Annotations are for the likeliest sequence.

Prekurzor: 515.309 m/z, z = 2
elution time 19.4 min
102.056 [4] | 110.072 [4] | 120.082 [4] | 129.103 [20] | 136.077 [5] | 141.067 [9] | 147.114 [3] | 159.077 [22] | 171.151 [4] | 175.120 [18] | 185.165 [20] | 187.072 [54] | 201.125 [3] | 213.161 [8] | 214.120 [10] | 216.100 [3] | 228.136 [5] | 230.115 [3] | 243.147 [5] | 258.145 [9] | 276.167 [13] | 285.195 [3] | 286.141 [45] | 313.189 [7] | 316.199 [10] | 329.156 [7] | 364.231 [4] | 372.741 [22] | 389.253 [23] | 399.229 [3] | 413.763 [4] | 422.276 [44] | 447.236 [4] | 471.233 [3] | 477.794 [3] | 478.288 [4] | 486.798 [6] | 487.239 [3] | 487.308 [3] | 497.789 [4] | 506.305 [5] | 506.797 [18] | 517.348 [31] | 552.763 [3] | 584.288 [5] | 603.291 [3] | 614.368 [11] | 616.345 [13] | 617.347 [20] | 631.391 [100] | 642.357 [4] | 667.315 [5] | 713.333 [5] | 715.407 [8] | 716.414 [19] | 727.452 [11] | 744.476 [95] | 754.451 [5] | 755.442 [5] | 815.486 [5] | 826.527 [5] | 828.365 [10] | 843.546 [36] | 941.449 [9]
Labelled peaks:
102.056  Imm-E
159.077  a2
175.120  y1
185.165  internal VL-CO
187.072  b2
213.161  internal VL
228.136  internal LN
243.147  internal NK
258.145  a3
276.167  y2
286.141  b3
316.199  y5^2+
364.231  y6-NH3^2+
372.741  y6^2+
389.253  y3
399.229  b4
413.763  y7-NH3^2+
422.276  y7^2+
477.794  y8-H2O^2+
478.288  y8-NH3^2+
486.798  y8^2+
506.305  p-H2O^2+
506.797  p-NH3^2+
517.348  y4
614.368  y5-NH3
631.391  y5
727.452  y6-NH3
744.476  y6
754.451  b7
843.546  y7
Best hit: GEVLNKITR
Probability: 0.99
Chemical formula: C44H80N14O14
Calculated mass: 1028.5978 Da
Explained intensity: 74%
Cleavages seen: 8 of 8
Source protein: ATP synthase subunit delta (atpH, A0A1M6HNW3)
Observed mass: 1028.603 Da

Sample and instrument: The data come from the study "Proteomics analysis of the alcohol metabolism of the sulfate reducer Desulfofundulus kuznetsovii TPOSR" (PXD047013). The sample was obtained from Desulfofundulus sp. TPOSR. The sample: strain: TPOSR (DSM 110707); genome: GCF_011393055.1; material: cells; treatment: lactate (20 mM) as electron donor; time: mid-exponential phase. Digestion was done with trypsin. Peptides were fragmented with HCD and the spectra were recorded on Orbitrap Exploris 480.